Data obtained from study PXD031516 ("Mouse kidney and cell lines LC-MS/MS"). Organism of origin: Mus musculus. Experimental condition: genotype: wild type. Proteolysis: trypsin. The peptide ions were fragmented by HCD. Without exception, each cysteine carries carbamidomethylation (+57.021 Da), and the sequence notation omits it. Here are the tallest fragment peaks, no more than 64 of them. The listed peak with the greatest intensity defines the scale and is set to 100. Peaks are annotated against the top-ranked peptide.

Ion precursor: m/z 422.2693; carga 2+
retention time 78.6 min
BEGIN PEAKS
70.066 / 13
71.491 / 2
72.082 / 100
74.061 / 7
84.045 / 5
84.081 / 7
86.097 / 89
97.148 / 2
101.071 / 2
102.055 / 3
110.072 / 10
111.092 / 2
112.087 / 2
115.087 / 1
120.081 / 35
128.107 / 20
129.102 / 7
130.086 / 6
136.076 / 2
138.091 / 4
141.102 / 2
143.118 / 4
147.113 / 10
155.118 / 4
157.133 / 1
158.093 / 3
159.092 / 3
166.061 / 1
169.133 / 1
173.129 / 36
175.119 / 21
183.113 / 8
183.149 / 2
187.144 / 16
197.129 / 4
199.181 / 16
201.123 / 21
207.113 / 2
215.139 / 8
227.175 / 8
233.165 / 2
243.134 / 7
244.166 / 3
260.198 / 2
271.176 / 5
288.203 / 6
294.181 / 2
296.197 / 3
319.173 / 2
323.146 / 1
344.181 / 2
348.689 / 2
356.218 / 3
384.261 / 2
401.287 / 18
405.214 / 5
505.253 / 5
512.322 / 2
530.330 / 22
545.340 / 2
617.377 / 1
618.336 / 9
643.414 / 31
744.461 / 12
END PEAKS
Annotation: 175.119 is y1, 288.203 is y2, 401.287 is y3, 530.330 is y4, 643.414 is y5, 744.461 is y6, 201.123 is b2, 158.093 is y1-NH3, 271.176 is y2-NH3, 384.261 is y3-NH3, 512.322 is y4-H2O, 183.113 is b2-H2O, 296.197 is b3-H2O, 173.129 is a2, 187.144 is internal TL-CO, 197.129 is internal TL-H2O, 199.181 is internal LL-CO, 215.139 is internal TL, 227.175 is internal LL, 243.134 is internal LE, 344.181 is internal TLE, 356.218 is internal LEL, 72.082 is V immonium, 74.061 is T immonium, 84.045 is E-H2O immonium, 86.097 is L/I immonium, 102.055 is E immonium, 112.087 is R-NH3 immonium
Proposed peptides:
- VTLELLR (confidence 0.99)
Modified residues: none | Calculated mass: 842.5226 Da | Mass error: +1.8 ppm | Explained intensity: 72% | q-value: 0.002 | Source protein: Sperm-associated antigen 5 (Spag5, Q7TME2) | Protein positions: 797-803 | Taxon: Mus musculus | Measured neutral mass: 842.524 Da